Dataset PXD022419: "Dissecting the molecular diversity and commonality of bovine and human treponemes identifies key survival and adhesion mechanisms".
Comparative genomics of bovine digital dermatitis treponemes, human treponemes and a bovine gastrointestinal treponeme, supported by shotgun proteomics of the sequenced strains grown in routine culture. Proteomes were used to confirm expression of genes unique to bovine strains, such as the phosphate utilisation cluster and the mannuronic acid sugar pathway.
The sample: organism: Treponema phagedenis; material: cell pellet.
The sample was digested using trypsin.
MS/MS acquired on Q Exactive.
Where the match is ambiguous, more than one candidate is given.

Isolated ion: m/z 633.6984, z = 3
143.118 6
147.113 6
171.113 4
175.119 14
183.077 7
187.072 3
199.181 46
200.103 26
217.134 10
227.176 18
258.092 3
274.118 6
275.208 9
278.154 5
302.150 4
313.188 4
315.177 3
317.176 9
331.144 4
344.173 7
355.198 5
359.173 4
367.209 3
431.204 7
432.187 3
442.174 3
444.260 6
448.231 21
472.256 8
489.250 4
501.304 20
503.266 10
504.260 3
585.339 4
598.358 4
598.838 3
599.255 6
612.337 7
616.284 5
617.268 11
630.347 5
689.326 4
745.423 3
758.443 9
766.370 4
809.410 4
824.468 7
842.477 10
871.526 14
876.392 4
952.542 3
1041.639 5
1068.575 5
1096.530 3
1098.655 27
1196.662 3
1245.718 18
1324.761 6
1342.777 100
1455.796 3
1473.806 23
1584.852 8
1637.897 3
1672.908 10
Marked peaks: [(147.113, "y(1)+ +K"), (275.208, "y(2)+ +K"), (501.304, "y(4)+ +PE"), (630.347, "y(5)+ +E"), (758.443, "y(6)+ +K"), (871.526, "y(7)+ +I"), (1041.639, "y(9)+ +GI"), (1098.655, "y(10)+ +G"), (1245.718, "y(11)+ +F"), (1342.777, "y(12)+ +P"), (1473.806, "y(13)+ +M"), (1672.908, "y(15)+ +AQ"), (227.176, "b(2)+ +LI"), (612.337, "y(5)-H2O+"), (1324.761, "y(12)-H2O+"), (1455.796, "y(13)-H2O+"), (1584.852, "y(14)-NH3+"), (199.181, "a(2)+"), (143.118, "GI-CO internal"), (171.113, "GI internal"), (200.103, "AQ internal"), (302.150, "PFG internal"), (313.188, "IAQ internal"), (331.144, "AQM internal"), (355.198, "KEP internal"), (359.173, "PFGG internal"), (472.256, "PFGGI internal"), (585.339, "PFGGII internal")]
Assignment: LIAQMPFGGIIKEPEKK (high, 99%)
Modified residues: none
Formula: C88H147N21O23S
Precursor error: +1.8 ppm
Explained intensity: 66%
Bonds covered: 12 of 16
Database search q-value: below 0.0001
Precursor neutral mass: 1898.073 Da